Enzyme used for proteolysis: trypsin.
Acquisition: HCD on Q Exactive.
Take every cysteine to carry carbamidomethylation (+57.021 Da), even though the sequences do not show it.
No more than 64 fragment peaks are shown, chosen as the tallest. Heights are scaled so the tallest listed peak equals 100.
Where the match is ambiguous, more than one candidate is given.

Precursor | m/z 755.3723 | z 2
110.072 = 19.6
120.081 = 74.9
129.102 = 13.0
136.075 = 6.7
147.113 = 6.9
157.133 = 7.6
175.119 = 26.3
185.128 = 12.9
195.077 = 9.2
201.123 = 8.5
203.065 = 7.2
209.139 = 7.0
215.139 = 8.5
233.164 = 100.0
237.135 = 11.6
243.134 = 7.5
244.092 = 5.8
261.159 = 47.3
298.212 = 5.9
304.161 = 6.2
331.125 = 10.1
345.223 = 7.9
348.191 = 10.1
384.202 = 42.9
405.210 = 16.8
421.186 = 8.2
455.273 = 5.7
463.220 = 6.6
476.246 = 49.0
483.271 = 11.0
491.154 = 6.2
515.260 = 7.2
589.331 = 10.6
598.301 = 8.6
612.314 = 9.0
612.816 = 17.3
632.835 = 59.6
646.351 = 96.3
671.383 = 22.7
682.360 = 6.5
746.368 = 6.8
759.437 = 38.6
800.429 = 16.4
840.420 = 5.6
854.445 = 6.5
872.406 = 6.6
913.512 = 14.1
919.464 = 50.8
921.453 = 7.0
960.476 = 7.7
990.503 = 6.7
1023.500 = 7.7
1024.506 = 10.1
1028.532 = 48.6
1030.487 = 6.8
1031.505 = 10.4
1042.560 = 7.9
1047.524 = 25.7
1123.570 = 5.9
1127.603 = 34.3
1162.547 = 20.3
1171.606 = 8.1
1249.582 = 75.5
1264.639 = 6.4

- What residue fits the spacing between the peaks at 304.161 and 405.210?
  A gap of 101.049 fits threonine (T), residue mass 101.048.

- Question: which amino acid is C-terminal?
  The residue is arginine (R).

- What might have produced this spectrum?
  FLSDQCIGIATER (0.99)

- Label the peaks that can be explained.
  imm. F 120.081, int(IA-CO) 157.133, y_1 175.119, int(IA) 185.128, int(LS) 201.123, int(SD) 203.065, a_2 233.164, int(DQ) 244.092, b_2 261.159, y_2 304.161, int(SDQ) 331.125, b_3 348.191, y_3 405.210, b_4 463.220, y_4 476.246, int(SDQC) 491.154, y_9-H2O++ 515.260, y_5 589.331, y_6 646.351, prec-H2O++ 746.368, y_7 759.437, y_8 919.464, y_9-NH3 1030.487, y_9 1047.524, y_10 1162.547, y_11 1249.582

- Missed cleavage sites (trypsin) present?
  None.